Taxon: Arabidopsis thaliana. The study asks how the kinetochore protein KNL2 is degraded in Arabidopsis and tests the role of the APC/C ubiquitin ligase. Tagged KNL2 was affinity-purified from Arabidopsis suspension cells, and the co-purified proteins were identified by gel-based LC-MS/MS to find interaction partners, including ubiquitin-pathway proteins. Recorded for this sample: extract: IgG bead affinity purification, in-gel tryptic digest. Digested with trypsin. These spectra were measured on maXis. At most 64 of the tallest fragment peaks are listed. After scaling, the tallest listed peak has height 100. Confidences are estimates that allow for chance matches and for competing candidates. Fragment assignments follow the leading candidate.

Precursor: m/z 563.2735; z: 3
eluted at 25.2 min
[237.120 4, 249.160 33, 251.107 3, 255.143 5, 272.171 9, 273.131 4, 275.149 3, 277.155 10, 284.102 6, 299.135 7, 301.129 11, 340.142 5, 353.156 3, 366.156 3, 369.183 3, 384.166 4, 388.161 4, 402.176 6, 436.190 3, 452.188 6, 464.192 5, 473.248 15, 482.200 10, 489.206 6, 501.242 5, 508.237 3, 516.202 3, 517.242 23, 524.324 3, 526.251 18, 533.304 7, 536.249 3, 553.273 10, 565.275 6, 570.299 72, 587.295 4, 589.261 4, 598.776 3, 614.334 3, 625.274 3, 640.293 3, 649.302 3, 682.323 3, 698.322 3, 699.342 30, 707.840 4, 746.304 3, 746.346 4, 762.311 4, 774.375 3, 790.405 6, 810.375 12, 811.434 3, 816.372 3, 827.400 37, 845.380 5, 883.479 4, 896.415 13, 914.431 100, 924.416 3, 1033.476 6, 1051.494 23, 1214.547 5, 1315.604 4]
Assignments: y5 (533.304), y7 +QE (790.405), b4 (452.188), b5 +L (565.275), y10-18(2+) (553.273)
First choice: HNAELVSM[Oxidation]QEASSIR 90%
Modifications: oxidation on M8; Formula: C68H114N22O26S; Theoretical neutral mass: 1686.7995 Da; Bonds covered: 4 of 14; Neutral mass: 1686.799 Da; Order not shown by the fragments: H1-E4, V6-M8, Q9-E10, A11-R15